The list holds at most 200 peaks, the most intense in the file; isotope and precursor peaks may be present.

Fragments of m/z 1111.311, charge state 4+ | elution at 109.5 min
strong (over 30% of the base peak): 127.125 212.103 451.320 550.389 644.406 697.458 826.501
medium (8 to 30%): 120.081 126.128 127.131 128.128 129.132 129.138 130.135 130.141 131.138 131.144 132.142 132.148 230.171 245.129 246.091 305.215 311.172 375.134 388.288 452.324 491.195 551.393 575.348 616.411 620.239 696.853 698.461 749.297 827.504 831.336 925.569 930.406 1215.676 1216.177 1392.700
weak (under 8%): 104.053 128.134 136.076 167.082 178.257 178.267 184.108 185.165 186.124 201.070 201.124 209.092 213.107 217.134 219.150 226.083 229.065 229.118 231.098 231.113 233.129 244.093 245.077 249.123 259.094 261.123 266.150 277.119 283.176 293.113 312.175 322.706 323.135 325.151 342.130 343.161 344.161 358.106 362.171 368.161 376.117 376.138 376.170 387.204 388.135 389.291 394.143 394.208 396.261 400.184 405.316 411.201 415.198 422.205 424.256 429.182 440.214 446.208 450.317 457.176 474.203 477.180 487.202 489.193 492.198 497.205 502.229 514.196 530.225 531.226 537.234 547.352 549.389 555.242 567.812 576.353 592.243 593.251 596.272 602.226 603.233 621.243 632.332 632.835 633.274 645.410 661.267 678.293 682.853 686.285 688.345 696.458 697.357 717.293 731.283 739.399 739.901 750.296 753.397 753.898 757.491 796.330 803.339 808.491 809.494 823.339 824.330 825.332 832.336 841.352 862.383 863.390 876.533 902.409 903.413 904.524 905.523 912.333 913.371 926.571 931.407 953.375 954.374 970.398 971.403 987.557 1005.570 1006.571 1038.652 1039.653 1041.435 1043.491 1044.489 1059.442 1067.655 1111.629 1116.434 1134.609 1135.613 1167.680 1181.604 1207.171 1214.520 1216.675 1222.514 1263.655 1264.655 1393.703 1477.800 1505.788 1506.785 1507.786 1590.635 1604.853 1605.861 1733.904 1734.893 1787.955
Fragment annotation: 451.320 y1 +K(+304.21); 550.389 y2 +V; 697.458 y3 +F; 826.501 y4 +E; 925.569 y5 +V; 1038.652 y6 +L; 1215.676 y15 2+; 246.091 b2 +MN; 375.134 b3 +E; 474.203 b4 +V; 531.226 b5 +G; 678.293 b6 +F; 841.352 b7 +Y; 970.398 b8 +E; 1214.520 b10 +PF; 808.491 y4-H2O; 575.348 y7-H2O 2+; 1207.171 y15-NH3 2+; 229.065 b2-NH3; 358.106 b3-NH3; 457.176 b4-NH3; 514.196 b5-NH3; 661.267 b6-NH3; 823.339 b7-H2O; 824.330 b7-NH3; 953.375 b8-NH3; 446.208 a4; 184.108 internal PN-CO; 201.124 internal EV-CO; 212.103 internal PN; 217.134 internal PF-CO; 226.083 internal NE-H2O; 229.118 internal EV; 231.098 internal TE; 233.129 internal PY-CO; 244.093 internal NE; 245.077 internal DE; 245.129 internal PF; 249.123 internal EF-CO; 259.094 internal EE; 261.123 internal PY; 277.119 internal EF; 293.113 internal YE; 311.172 internal PNV; 325.151 internal NEV-H2O; 342.130 internal DEP; 343.161 internal NEV; 344.161 internal PYT-H2O; 362.171 internal PYT; 368.161 internal GFY; 376.117 internal MDE; 376.170 internal PFM; 388.135 internal EEE; 394.143 internal FMD; 400.184 internal NEVG; 424.256 internal PNVI; 440.214 internal EPNV; 491.195 internal PFMD; 497.205 internal GFYE; 537.234 internal FYEP; 547.352 internal NK(+304.21); 620.239 internal PFMDE; 644.406 internal PNK(+304.21); 717.293 internal PFMDEP; 749.297 internal PYTEEE; 757.491 internal IPNK(+304.21); 904.524 internal PNK(+304.21)PY; 1005.570 internal PNK(+304.21)PYT; 104.053 immonium M; 120.081 immonium F; 136.076 immonium Y; 305.215 cleaved tag; 126.128 reporter; 127.125 reporter; 127.131 reporter; 128.128 reporter; 128.134 reporter; 129.132 reporter; 129.138 reporter; 130.135 reporter; 130.141 reporter; 131.138 reporter; 131.144 reporter; 132.142 reporter; 132.148 reporter; 213.107 internal PN isotope; 312.175 internal PNV isotope; 376.138 b3 isotope; 452.324 y1 isotope; 492.198 internal PFMD isotope; 551.393 y2 isotope; 621.243 internal PFMDE isotope; 645.410 internal PNK(+304.21) isotope; 698.461 y3 isotope; 750.296 internal PYTEEE isotope; 809.494 y4-H2O isotope; 825.332 b7-NH3 isotope; 827.504 y4 isotope; 905.523 internal PNK(+304.21)PY isotope; 926.571 y5 isotope; 954.374 b8-NH3 isotope; 971.403 b8 isotope; 1006.571 internal PNK(+304.21)PYT isotope; 1039.653 y6 isotope; 1216.177 y15 2+ isotope; 1216.675 y15 2+ 2nd isotope
Candidate: MNEVGFYEPFMDEPNVIPNK(+304.21)PYTEEELVEFVK(+304.21) [90%]
Chemical formula: C192[13C]14H307N39[15N]4O61S2 | Calculated monoisotopic mass: 4441.2035 Da | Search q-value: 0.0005 | Protein match: Calsequestrin-2 (Casq2, O09161) | Location: 211-242 | Taxon: Mus musculus

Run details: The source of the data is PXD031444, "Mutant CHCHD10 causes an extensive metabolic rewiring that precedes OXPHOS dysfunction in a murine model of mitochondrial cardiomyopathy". The specimen is from Mus musculus. Conditions of this sample: material: heart. Peptides were produced with trypsin as the protease. Spectra were acquired by HCD fragmentation; the instrument was Orbitrap Fusion Lumos.